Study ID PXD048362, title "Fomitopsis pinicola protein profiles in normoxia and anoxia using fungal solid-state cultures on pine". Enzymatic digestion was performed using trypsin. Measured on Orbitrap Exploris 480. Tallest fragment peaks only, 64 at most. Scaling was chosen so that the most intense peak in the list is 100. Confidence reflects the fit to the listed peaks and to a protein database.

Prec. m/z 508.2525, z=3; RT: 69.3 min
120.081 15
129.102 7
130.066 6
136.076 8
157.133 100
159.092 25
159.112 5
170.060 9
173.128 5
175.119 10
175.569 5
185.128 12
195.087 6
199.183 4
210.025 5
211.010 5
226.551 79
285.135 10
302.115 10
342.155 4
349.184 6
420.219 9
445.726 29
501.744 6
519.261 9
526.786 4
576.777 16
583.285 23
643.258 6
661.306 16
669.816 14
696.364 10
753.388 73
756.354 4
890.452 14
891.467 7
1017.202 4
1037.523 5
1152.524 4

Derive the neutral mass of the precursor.
1521.736 Da. Working: subtract the proton mass 1.00728 from the m/z, then multiply by 3.

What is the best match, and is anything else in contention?
AIWDFHGIYASSR
Reliability: secure, 99%

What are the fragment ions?
120.08 = Imm-F | 136.08 = Imm-Y | 157.13 = a2 | 159.09 = Imm-W | 175.12 = y1 | 185.13 = b2 | 195.09 = int(HG) | 285.14 = int(FH) | 302.12 = int(WD) | 342.16 = int(FHG) | 349.18 = y3 | 420.22 = y4 | 445.73 = y8^2+ | 519.26 = y9^2+ | 576.78 = y10^2+ | 583.29 = y5 | 661.31 = y11-NH3^2+ | 669.82 = y11^2+ | 696.36 = y6 | 753.39 = y7 | 890.45 = y8 | 1037.52 = y9

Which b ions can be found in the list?
b2.

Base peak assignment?
You are looking at a2 at m/z 157.133, which corresponds to the first 2 residues (AI), charge 1+, minus CO.